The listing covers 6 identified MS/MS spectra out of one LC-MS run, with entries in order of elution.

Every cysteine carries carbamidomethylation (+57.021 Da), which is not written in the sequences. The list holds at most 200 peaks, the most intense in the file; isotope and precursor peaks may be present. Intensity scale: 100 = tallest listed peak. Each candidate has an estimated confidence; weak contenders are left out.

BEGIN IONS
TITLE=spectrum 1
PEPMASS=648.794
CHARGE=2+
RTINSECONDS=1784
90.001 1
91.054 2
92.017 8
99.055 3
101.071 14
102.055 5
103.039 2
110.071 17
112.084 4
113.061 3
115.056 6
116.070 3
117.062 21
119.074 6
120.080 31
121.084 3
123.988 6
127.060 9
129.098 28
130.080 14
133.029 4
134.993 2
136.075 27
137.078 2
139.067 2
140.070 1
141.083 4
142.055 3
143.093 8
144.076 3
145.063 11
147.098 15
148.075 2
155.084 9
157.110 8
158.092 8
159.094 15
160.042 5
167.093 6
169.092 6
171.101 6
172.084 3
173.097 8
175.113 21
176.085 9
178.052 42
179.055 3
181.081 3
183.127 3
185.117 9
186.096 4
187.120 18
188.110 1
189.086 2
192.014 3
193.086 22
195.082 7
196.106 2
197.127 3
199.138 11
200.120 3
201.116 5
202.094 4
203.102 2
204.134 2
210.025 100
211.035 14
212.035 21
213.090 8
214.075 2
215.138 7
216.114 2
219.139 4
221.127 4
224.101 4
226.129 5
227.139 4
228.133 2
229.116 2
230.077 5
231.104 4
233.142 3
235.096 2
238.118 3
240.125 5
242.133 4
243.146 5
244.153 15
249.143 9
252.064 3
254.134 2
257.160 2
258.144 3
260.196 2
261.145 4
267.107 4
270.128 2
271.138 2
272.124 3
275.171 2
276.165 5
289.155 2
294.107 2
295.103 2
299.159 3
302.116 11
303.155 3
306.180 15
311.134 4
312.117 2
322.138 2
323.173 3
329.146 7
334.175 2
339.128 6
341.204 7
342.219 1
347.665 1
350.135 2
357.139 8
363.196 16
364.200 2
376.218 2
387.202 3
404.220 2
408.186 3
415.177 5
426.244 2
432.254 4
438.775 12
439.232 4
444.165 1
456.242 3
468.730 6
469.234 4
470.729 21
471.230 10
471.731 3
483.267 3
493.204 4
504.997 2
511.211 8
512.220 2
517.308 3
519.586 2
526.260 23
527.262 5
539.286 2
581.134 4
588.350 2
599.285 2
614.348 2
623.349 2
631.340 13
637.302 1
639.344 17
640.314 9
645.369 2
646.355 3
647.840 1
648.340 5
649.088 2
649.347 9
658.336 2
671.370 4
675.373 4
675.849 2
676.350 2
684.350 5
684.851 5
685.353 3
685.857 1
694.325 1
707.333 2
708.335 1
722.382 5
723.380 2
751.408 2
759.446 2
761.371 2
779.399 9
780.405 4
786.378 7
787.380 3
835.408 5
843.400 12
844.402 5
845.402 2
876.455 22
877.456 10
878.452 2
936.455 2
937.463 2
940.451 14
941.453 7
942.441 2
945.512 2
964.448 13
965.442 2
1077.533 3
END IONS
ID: [Gln->pyro-Glu]-QTGSPGM[Oxidation]IYSTR, very strong
Bond coverage: 7 of 11
Precursor neutral mass: 1295.573 Da
Fragment matches:
ion	m/z
Imm-Q	101.071
Imm-Y	136.075
Imm-Y 13C	137.078
y1-NH3	158.092
y2	276.165
a4	329.146
b4-H2O	339.128
b4	357.139
y3	363.196
y3 13C	364.200
y8++	470.729
y8++ 13C	471.230
y8++ 13C2	471.731
b6-H2O	493.204
b6	511.211
y4	526.260
y4 13C	527.262
y5	639.344
b8-CH4SO	707.333
y6-CH4SO	722.382
y6-CH4SO 13C	723.380
y7-CH4SO	779.399
y7-CH4SO 13C	780.405
y6	786.378
y6 13C	787.380
y7	843.400
y7 13C	844.402
y7 13C2	845.402
y8-CH4SO	876.455
y8-CH4SO 13C	877.456
y8-CH4SO 13C2	878.452
y8	940.451
y8 13C	941.453

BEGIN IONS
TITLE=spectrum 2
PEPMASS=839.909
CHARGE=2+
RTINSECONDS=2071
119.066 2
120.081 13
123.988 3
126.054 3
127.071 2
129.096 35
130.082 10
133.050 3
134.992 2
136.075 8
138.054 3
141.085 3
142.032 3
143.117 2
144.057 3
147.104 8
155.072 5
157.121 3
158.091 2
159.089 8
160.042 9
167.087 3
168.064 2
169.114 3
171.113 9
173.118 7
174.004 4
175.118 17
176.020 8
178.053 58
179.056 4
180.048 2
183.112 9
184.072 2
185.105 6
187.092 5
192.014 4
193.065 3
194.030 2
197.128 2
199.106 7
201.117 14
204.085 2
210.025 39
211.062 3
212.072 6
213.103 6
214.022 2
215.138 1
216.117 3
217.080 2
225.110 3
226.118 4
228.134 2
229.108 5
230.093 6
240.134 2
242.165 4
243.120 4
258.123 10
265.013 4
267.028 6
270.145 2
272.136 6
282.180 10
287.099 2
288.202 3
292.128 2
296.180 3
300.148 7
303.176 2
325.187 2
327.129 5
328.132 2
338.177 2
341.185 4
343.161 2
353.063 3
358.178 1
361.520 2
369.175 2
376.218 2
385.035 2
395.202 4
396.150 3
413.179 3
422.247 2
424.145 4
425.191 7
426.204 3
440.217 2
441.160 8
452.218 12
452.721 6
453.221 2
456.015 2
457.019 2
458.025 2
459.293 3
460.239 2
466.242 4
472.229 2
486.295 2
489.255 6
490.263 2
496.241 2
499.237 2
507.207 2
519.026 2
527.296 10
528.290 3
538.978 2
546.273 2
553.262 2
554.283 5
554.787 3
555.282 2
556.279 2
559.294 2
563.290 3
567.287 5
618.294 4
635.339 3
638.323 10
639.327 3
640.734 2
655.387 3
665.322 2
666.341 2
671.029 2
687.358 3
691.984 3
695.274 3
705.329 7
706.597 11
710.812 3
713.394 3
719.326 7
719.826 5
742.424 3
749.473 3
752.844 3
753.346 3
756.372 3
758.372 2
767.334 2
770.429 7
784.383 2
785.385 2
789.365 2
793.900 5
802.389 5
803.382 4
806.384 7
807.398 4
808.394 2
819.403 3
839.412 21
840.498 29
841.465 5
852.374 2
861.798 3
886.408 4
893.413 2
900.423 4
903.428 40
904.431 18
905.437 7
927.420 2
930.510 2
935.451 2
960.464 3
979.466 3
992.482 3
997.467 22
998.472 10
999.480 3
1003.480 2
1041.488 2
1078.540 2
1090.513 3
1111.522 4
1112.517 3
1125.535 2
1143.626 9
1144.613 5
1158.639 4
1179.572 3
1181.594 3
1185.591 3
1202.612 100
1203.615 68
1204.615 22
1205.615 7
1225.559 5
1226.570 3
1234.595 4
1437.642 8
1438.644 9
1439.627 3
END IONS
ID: KIPDNNPFDATAGYR, strong
Bond coverage: 12 of 14
Precursor neutral mass: 1677.803 Da
Fragment matches:
ion	m/z
Imm-F	120.081
Imm-Y	136.075
y1-NH3	158.091
y1	175.118
y2	338.177
y3	395.202
y4	466.242
y9++	499.237
y5	567.287
y6	638.323
y6 13C	639.327
b6-NH3	665.322
y13-NH3++	710.812
y13++	719.326
y13++ 13C	719.826
b14++	752.844
y7	753.346
y8	900.423
y9-H2O	979.466
y9	997.467
y9 13C	998.472
y9 13C2	999.480
b9	1041.488
y10	1111.522
y10 13C	1112.517
y11	1225.559
y11 13C	1226.570
y13	1437.642
y13 13C	1438.644

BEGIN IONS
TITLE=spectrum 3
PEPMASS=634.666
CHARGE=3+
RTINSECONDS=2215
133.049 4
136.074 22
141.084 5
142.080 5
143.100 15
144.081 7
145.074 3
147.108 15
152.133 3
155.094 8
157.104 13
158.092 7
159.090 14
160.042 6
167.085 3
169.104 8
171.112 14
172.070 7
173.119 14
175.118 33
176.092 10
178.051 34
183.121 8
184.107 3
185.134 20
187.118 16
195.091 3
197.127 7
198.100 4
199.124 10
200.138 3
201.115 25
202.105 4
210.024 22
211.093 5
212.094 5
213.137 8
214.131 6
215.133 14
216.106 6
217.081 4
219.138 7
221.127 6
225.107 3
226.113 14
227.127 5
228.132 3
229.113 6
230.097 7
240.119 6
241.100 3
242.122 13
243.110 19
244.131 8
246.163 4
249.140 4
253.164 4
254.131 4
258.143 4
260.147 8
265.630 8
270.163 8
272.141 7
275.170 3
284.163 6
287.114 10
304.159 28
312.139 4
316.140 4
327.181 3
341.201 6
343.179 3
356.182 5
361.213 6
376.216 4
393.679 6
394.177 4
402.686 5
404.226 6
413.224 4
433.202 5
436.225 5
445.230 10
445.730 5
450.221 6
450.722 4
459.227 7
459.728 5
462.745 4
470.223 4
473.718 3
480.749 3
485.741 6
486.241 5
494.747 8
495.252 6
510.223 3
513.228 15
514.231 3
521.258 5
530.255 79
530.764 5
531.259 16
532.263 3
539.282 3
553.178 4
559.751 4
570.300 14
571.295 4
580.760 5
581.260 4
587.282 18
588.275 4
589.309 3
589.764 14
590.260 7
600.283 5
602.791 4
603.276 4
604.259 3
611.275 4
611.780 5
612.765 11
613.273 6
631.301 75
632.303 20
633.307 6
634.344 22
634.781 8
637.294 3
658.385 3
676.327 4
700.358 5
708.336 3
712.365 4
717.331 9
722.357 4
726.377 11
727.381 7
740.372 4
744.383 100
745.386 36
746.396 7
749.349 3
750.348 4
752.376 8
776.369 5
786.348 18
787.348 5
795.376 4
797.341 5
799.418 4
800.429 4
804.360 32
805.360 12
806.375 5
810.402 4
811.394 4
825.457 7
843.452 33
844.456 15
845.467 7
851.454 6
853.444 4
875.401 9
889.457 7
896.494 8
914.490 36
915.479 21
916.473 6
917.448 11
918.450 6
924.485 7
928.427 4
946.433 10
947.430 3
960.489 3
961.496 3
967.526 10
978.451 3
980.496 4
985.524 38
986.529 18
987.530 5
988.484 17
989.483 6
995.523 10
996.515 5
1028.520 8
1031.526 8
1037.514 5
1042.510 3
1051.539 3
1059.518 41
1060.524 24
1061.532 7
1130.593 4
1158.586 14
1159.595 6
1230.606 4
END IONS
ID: LRQGDM[Oxidation]SLAAVLTPEER, very strong
Bond coverage: 12 of 16
Precursor neutral mass: 1900.976 Da
Fragment matches:
ion	m/z
y1-NH3	158.092
internal AV	171.112
y1	175.118
b2-NH3	253.164
y4++	265.630
y2	304.159
b7-H2O++	393.679
b7-H2O++ 13C	394.177
b7++	402.686
y7-H2O++	413.224
y3	433.202
b8-H2O++	450.221
b8-H2O++ 13C	450.722
b8++	459.227
b8++ 13C	459.728
b9-H2O++	485.741
b9-H2O++ 13C	486.241
b9++	494.747
b9++ 13C	495.252
y4-NH3	513.228
y4-NH3 13C	514.231
b10-H2O++	521.258
y4	530.255
y4 13C	531.259
y4 13C2	532.263
b5	570.300
y5	631.301
y5 13C	632.303
y5 13C2	633.307
b6	717.331
y6-H2O	726.377
y6-H2O 13C	727.381
y6	744.383
y6 13C	745.386
y6 13C2	746.396
a7	776.369
b7-H2O	786.348
b7-H2O 13C	787.348
b7	804.360
b7 13C	805.360
y7	843.452
y7 13C	844.456
y7 13C2	845.467
b8-CH4SO	853.444
a8	889.457
y8	914.490
b8	917.448
b8 13C	918.450
b9-CH4SO	924.485
a9	960.489
a9 13C	961.496
y9	985.524
y9 13C	986.529
y9 13C2	987.530
b9	988.484
b9 13C	989.483
b10-CH4SO	995.523
a10	1031.526
b10	1059.518
b10 13C	1060.524
b10 13C2	1061.532
a11	1130.593
b11	1158.586
b11 13C	1159.595

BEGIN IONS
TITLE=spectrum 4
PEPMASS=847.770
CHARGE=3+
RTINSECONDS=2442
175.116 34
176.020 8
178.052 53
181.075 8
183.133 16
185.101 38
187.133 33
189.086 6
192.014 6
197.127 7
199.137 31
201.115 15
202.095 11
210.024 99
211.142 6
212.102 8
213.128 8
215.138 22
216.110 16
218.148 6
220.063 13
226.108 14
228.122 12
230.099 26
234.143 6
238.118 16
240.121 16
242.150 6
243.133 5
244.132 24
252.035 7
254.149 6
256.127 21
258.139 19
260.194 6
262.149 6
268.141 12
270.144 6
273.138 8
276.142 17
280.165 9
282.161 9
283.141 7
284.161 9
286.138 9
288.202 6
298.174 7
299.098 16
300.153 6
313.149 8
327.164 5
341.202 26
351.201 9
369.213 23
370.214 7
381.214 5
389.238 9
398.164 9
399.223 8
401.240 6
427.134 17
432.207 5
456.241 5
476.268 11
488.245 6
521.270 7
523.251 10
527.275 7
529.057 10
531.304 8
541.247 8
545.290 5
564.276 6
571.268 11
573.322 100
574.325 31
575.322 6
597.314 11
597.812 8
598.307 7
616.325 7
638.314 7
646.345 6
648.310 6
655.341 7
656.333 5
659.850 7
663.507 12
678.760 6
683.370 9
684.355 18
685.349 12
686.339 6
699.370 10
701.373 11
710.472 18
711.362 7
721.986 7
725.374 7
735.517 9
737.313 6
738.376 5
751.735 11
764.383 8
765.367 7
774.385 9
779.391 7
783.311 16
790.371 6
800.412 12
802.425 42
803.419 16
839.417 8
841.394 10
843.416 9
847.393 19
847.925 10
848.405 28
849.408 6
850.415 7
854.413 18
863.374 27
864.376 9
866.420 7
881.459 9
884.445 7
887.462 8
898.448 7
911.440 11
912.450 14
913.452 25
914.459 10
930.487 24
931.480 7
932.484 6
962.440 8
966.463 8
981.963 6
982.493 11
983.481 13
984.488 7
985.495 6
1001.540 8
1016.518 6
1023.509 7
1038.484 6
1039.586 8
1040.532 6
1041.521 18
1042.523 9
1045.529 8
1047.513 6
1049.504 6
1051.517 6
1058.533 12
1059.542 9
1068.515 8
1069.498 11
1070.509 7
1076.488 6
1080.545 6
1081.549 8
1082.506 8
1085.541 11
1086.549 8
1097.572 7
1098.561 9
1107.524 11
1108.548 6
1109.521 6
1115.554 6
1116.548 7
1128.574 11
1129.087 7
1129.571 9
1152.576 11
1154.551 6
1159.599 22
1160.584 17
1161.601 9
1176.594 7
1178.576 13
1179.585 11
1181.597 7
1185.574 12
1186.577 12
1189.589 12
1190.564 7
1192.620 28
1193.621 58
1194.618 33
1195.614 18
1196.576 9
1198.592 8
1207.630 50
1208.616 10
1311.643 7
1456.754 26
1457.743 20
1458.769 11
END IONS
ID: GDLPSALSDKTPSLTQQTQPSLEK, strong
Bond coverage: 10 of 23
Precursor neutral mass: 2540.288 Da
Fragment matches:
ion	m/z
internal PSA-H2O	238.118
internal PSA	256.127
internal LPS-H2O	280.165
b3	286.138
internal LPS	298.174
internal QPS	313.149
internal TQP	327.164
internal LPSA	369.213
internal LPSA 13C	370.214
y3	389.238
internal TPSL	399.223
internal SDKT	432.207
internal PSALS	456.241
y4	476.268
b6-H2O	523.251
internal PSALSD	571.268
y5	573.322
y5 13C	574.325
internal PSLTQQ	655.341
y6-H2O	683.370
y6-NH3	684.355
y6	701.373
y7	802.425
b18-NH3++	912.450
y8-NH3	913.452
y8-NH3 13C	914.459
y8	930.487
y9-H2O	1040.532
y9-NH3	1041.521
y9-NH3 13C	1042.523
y9	1058.533
y9 13C	1059.542
b11-NH3	1068.515
b11	1085.541
b11 13C	1086.549
y21++	1128.574
y10	1159.599
b23-NH3++	1189.589
y13	1456.754

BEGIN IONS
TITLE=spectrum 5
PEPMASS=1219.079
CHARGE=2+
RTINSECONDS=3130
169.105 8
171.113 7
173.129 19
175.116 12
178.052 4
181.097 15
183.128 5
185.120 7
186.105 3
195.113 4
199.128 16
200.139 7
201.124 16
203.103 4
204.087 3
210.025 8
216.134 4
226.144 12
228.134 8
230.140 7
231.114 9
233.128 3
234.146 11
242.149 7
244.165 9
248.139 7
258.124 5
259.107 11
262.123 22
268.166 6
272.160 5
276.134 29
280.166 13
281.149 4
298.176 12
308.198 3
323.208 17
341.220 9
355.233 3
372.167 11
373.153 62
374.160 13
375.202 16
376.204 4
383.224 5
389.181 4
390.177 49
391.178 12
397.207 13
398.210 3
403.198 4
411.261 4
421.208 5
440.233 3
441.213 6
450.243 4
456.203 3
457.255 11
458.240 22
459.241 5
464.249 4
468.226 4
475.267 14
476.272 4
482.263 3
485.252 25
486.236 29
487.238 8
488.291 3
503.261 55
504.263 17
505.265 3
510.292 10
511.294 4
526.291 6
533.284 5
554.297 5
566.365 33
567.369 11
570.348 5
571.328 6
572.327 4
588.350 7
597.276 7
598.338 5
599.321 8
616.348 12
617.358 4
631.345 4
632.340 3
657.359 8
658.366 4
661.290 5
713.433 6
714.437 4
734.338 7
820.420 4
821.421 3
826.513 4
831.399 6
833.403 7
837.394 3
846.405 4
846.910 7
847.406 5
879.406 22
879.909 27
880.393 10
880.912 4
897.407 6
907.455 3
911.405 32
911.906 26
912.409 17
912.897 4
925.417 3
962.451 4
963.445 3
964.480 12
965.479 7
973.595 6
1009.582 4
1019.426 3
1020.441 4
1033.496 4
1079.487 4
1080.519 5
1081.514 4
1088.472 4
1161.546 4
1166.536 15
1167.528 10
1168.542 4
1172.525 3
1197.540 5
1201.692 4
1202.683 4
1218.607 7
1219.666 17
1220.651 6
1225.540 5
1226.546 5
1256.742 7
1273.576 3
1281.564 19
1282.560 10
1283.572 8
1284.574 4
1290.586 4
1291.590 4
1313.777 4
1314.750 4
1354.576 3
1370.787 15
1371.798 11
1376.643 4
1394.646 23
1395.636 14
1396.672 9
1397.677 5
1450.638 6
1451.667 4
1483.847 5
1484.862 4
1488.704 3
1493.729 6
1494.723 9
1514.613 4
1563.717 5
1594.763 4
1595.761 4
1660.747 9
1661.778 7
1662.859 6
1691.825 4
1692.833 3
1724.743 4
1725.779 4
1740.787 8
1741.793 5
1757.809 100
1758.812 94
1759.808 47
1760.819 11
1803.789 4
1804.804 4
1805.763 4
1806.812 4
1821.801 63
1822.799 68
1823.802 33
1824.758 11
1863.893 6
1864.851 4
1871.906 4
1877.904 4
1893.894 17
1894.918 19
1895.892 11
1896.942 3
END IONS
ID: QFNLIPPICEQAEYHM[Oxidation]FQR, very strong
Bond coverage: 13 of 18
Precursor neutral mass: 2436.143 Da
Fragment matches:
ion	m/z
y1	175.116
a2	248.139
b2-H2O	258.124
b2-NH3	259.107
b2	276.134
internal IPP	308.198
internal NLI	341.220
b3-H2O	372.167
b3-NH3	373.153
b3-NH3 13C	374.160
internal FNL	375.202
internal FNL 13C	376.204
b3	390.177
b3 13C	391.178
y3	450.243
internal PPIC	468.226
a4	475.267
a4 13C	476.272
b4-H2O	485.252
b4-NH3	486.236
b4-NH3 13C	487.238
b4	503.261
b4 13C	504.263
b4 13C2	505.265
y4-CH4SO	533.284
a5	588.350
y4	597.276
b5-H2O	598.338
b5-NH3	599.321
b5	616.348
y5	734.338
y6-CH4SO	833.403
y14-CH4SO++	879.406
y14-CH4SO++ 13C	879.909
y6	897.407
y14++	911.405
y14++ 13C	911.906
y14++ 13C2	912.409
y7-CH4SO	962.451
y9-CH4SO	1161.546
y9	1225.540
y9 13C	1226.546
y10-CH4SO	1290.586
y10-CH4SO 13C	1291.590
y10	1354.576
y11	1514.613
y13-CH4SO	1660.747
y13	1724.743
y14-CH4SO	1757.809
y14-CH4SO 13C	1758.812
y14-CH4SO 13C2	1759.808
y14-CH4SO 13C3	1760.819
y14-H2O	1803.789
y14-H2O 13C	1804.804
y14	1821.801
y14 13C	1822.799
y14 13C2	1823.802

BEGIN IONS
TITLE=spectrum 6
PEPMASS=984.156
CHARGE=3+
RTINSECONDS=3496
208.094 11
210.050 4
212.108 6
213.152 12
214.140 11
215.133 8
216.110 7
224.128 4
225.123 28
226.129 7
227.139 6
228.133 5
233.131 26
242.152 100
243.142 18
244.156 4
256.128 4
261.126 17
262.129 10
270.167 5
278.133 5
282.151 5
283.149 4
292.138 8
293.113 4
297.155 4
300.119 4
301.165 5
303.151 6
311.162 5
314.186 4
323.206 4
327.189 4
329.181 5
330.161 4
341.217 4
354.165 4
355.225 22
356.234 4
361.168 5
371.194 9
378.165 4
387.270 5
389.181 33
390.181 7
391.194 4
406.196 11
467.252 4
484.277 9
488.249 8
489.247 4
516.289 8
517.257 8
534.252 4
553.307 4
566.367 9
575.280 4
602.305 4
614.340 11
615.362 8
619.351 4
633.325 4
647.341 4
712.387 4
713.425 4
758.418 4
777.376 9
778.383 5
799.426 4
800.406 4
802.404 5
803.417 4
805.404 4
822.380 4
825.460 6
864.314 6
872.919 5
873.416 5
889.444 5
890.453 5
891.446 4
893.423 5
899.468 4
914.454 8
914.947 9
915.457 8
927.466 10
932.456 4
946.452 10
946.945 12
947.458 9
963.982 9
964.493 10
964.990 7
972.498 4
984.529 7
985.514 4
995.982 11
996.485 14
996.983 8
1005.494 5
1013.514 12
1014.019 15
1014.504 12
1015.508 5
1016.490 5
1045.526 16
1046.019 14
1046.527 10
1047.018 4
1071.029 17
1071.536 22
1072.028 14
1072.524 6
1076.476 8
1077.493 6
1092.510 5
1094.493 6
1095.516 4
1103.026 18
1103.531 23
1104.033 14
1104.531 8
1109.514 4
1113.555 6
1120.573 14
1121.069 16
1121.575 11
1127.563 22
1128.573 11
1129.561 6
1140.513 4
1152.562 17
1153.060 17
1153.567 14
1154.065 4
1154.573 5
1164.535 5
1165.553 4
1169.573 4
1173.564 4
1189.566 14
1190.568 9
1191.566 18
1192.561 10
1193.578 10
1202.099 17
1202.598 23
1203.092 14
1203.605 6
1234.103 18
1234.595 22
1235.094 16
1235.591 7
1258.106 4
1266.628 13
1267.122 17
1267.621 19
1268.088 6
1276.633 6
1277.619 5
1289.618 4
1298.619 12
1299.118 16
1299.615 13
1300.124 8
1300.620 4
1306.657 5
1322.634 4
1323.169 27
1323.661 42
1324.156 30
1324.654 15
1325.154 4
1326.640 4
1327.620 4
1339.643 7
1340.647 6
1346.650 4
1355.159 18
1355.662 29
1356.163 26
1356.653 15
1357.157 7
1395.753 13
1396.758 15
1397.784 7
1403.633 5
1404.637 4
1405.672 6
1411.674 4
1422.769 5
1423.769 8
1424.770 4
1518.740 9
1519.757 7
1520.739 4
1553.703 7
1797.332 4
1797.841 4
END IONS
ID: LQLEYVDVVFANRPDSNTPM[Oxidation]EEIVR, very strong
Bond coverage: 13 of 24
Precursor neutral mass: 2949.446 Da
Fragment matches:
ion	m/z
b2-NH3	225.123
b2-NH3 13C	226.129
b2	242.152
internal PDS	300.119
internal QLE	371.194
internal YVD	378.165
y3	387.270
internal LEY	406.196
b4-NH3	467.252
b4	484.277
internal QLEY	534.252
b5	647.341
y15++	872.919
y15++ 13C	873.416
y7	889.444
y7 13C	890.453
y16-CH4SO++	914.454
y16++	946.452
y16++ 13C	946.945
y17-CH4SO++	963.982
y8-H2O	972.498
y17++	995.982
y17++ 13C	996.485
y17++ 13C2	996.983
y18-CH4SO++	1013.514
y18-CH4SO++ 13C	1014.019
y18++	1045.526
y18++ 13C	1046.019
y18++ 13C2	1046.527
b19-H2O++	1071.029
b19-H2O++ 13C	1071.536
y19++	1103.026
y19++ 13C	1103.531
y19++ 13C2	1104.033
y19++ 13C3	1104.531
y20-CH4SO++	1120.573
y20-CH4SO++ 13C	1121.069
y20-CH4SO++ 13C2	1121.575
y10-CH4SO	1127.563
y10-CH4SO 13C	1128.573
y20++	1152.562
y20++ 13C	1153.060
y20++ 13C2	1153.567
y20++ 13C3	1154.065
y10-H2O	1173.564
y10	1191.566
y10 13C	1192.561
y21-CH4SO++	1202.099
y21-CH4SO++ 13C	1202.598
y21-CH4SO++ 13C2	1203.092
y21++	1234.103
y21++ 13C	1234.595
y21++ 13C2	1235.094
y21++ 13C3	1235.591
y22-CH4SO++	1266.628
y22-CH4SO++ 13C	1267.122
y22-CH4SO++ 13C2	1267.621
y22-H2O++	1289.618
y22++	1298.619
y22++ 13C	1299.118
y22++ 13C2	1299.615
y22++ 13C3	1300.124
y23-CH4SO++	1323.169
y23-CH4SO++ 13C	1323.661
y23-CH4SO++ 13C2	1324.156
y23-CH4SO++ 13C3	1324.654
y12-CH4SO	1339.643
y12-CH4SO 13C	1340.647
y23-NH3++	1346.650
y23++	1355.159
y23++ 13C	1355.662
y23++ 13C2	1356.163
y23++ 13C3	1356.653
y12	1403.633
y12 13C	1404.637

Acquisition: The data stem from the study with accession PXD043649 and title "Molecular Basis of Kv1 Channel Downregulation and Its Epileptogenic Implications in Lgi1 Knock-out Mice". The sample was sourced from Mus musculus. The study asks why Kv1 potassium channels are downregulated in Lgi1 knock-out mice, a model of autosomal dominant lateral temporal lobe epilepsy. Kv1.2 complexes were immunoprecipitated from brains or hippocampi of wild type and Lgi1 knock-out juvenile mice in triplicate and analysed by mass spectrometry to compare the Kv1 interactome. Sample details: extract: anti-Kv1.2 immunoprecipitate (CHAPS-solubilised). The peptides come from proteins digested with trypsin. Note that the instrument was Q Exactive.